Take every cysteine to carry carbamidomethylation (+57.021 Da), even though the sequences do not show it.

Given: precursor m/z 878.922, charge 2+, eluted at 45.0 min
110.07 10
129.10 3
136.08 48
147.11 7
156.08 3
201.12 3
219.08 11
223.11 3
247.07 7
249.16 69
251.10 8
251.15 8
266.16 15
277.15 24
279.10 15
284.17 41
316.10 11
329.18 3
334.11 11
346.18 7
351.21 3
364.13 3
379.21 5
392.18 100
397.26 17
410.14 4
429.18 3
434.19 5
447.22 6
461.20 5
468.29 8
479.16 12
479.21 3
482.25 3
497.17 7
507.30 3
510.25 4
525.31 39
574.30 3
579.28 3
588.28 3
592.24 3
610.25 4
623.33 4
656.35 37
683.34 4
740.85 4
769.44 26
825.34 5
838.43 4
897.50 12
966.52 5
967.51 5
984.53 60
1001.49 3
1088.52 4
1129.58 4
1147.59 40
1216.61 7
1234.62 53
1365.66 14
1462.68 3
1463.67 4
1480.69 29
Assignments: 147.11 is y1 +K, 284.17 is y2 +H, 397.26 is y3 +L, 468.29 is y4 +A, 525.31 is y5 +G, 656.35 is y6 +M, 769.44 is y7 +L, 897.50 is y8 +Q, 984.53 is y9 +S, 1147.59 is y10 +Y, 574.30 is y10++, 1234.62 is y11 +S, 1365.66 is y12 +M, 683.34 is y12++, 1480.69 is y13 +D, 740.85 is y13++, 277.15 is b2 +LY, 392.18 is b3 +D, 610.25 is b5 +MS, 129.10 is y1-H2O, 266.16 is y2-H2O, 966.52 is y9-H2O, 1129.58 is y10-H2O, 1216.61 is y11-H2O, 1462.68 is y13-H2O, 1463.67 is y13-NH3, 592.24 is b5-H2O, 249.16 is a2, 219.08 is internal MS, 223.11 is internal SY-CO, 247.07 is internal DM, 251.10 is internal SY, 251.15 is internal LH, 279.10 is internal YD, 316.10 is internal DMS-H2O, 329.18 is internal SQL, 334.11 is internal DMS, 379.21 is internal GALH, 410.14 is internal YDM, 497.17 is internal YDMS, 110.07 is imm(H), 136.08 is imm(Y), 967.51 is y9-H2O isotope
Candidate: LYDMSYSQLMGALHK, 99%
Formula: C78H121N19O23S2 | Cleavages seen: 13 of 14 | Protein match: Large ribosomal subunit protein bL20 (prlT, A0A0H5B4H1) | Precursor neutral mass: 1755.829 Da | Order taken from the database: L1-Y2

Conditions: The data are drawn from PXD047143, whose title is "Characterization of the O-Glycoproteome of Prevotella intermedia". Species: Prevotella intermedia ATCC 25611 = DSM 20706. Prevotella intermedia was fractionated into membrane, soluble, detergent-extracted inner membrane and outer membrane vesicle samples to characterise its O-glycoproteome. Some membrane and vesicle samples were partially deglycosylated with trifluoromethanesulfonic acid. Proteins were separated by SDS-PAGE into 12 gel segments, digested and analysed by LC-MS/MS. Sample conditions: strain: ATCC 25611. The enzyme used for digestion was trypsin. The instrument was Orbitrap Fusion Lumos.